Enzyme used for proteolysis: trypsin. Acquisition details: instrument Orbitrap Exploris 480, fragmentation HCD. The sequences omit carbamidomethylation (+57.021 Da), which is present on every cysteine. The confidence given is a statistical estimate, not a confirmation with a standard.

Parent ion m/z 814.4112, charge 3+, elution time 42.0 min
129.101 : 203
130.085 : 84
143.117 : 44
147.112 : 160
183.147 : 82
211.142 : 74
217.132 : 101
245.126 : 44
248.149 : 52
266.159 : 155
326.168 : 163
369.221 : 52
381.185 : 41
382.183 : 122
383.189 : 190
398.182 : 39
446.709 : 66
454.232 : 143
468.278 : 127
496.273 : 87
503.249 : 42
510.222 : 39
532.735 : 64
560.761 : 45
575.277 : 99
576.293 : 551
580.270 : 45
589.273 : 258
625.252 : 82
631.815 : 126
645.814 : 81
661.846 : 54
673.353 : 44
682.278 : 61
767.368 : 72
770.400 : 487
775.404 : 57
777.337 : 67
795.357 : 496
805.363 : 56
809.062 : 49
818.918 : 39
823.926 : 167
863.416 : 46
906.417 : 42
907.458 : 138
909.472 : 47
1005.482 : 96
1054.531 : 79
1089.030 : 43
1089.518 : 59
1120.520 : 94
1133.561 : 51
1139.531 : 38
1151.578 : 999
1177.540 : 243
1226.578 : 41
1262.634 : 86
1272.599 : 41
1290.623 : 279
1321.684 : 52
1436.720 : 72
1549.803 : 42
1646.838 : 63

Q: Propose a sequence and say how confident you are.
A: HKDEN[+0.9840]GIPLDGIPFHPYYTVK [0.95]

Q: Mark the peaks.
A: 129.101 is y1-H2O+; 130.085 is y1-NH3+; 147.112 is y1+; 183.147 is internal IP-CO; 211.142 is internal IP; 217.132 is internal PF-CO; 245.126 is internal PF; 248.149 is b2-H2O+; 266.159 is b2+; 326.168 is internal PLD; 381.185 is b3+; 382.183 is internal PFH; 383.189 is internal N[+0.9840]GIP; 398.182 is b7++; 446.709 is b8++; 454.232 is y7++; 496.273 is internal PLDGI; 503.249 is b9++; 510.222 is b4+; 560.761 is b10++; 576.293 is y9++; 580.270 is b11-H2O++; 589.273 is b11++; 625.252 is b5+; 645.814 is b12++; 673.353 is y5+; 682.278 is b6+; 770.400 is y6+; 775.404 is y13++; 795.357 is b7+; 805.363 is internal PFHPYY; 823.926 is y14++; 907.458 is y7+; 1005.482 is b9+; 1054.531 is y8+; 1089.518 is b19-H2O++; 1120.520 is b10+; 1133.561 is y9-H2O+; 1139.531 is b20-NH3++; 1151.578 is y9+; 1177.540 is b11+; 1262.634 is a12+; 1272.599 is b12-H2O+; 1290.623 is b12+; 1321.684 is y11+; 1436.720 is y12+; 1549.803 is y13+; 1646.838 is y14+

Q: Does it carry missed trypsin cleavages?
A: The enzyme failed to cut after K2, giving a count of 1.

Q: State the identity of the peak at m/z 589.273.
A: Ion b11++ is the peak at m/z 589.273: the first 11 residues (HKDENGIPLDG), charge 2+.

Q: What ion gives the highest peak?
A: m/z 1151.578, ion y9+, the last 9 residues (PFHPYYTVK), charge 1+.

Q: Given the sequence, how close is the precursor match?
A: The m/z calculates to 814.4094, so the error is +2.2 ppm.